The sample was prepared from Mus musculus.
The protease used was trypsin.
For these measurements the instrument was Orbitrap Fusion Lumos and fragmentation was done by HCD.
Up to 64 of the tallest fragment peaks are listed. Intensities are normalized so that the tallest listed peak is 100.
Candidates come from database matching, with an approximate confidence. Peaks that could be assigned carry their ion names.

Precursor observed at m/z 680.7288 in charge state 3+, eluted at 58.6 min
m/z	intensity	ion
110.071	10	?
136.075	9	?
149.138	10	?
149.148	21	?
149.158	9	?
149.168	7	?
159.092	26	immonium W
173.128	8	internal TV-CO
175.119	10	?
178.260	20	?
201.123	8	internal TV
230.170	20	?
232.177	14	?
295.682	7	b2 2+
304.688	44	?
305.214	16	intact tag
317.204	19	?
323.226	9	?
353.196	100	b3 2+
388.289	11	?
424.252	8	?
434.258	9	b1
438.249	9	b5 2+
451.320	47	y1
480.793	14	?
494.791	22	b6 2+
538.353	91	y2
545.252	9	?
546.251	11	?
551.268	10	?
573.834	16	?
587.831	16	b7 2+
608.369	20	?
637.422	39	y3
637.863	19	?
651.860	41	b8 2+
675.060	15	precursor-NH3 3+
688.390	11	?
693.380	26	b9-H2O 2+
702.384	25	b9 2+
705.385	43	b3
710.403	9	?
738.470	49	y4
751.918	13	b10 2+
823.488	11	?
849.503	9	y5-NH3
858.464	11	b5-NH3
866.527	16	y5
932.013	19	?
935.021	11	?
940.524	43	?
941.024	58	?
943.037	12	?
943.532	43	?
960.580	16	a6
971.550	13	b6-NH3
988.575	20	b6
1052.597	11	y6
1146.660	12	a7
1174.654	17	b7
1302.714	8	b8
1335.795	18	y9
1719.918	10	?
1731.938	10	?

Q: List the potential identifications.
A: [TMTpro]-ERN[Deamidated]GILWQTVSK[TMTpro] (99%)

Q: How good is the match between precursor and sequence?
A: That is an error of -0.7 ppm, since the calculated m/z is 680.7293.

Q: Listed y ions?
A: y1, y2, y3, y4, y5, y6 and y9.